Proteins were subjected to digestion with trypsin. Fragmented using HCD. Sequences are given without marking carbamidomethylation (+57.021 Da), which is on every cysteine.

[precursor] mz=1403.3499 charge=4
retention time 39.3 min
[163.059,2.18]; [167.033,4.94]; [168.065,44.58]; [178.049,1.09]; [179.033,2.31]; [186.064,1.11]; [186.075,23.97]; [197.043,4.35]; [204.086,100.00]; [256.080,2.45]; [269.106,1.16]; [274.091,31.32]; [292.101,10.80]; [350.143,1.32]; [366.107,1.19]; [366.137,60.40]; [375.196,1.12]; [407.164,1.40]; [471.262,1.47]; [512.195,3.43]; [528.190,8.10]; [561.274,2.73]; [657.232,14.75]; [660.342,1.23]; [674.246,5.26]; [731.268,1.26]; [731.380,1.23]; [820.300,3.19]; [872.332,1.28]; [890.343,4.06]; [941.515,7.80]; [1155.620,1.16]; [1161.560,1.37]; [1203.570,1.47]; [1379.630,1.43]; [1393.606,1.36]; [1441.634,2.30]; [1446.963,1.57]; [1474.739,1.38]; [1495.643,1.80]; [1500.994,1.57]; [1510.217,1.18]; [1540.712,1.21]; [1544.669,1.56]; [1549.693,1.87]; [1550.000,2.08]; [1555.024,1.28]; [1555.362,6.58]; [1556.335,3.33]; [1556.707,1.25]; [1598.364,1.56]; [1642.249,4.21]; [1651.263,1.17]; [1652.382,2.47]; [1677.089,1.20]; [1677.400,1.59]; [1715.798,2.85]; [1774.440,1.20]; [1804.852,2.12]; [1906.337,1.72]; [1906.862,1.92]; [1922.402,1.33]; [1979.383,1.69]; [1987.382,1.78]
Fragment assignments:
- 204.086: HexNAc
- 366.137: HexHexNAc
- 168.065: HexNAc-2H2O
- 274.091: NeuAc-H2O
- 186.075: HexNAc-H2O
- 657.232: HexHexNAcNeuAc
- 292.101: NeuAc
- 528.190: Hex2HexNAc
- 941.515: y9
- 1642.249: Y1++
- 890.343: b7
- 512.195: HexHexNAcFuc
- 561.274: y5
- 471.262: y9++
- 872.332: b7-H2O
- 731.380: y7
- 660.342: y6
- 1540.712: Y0++
- 269.106: b2
- 375.196: y4
First choice: MHYDQSQPPYYNVTAMNVPIAVWNGGK with an N-glycan of about 2530 Da, composition not settled, probability 90%
Neutral mass: 5609.370 Da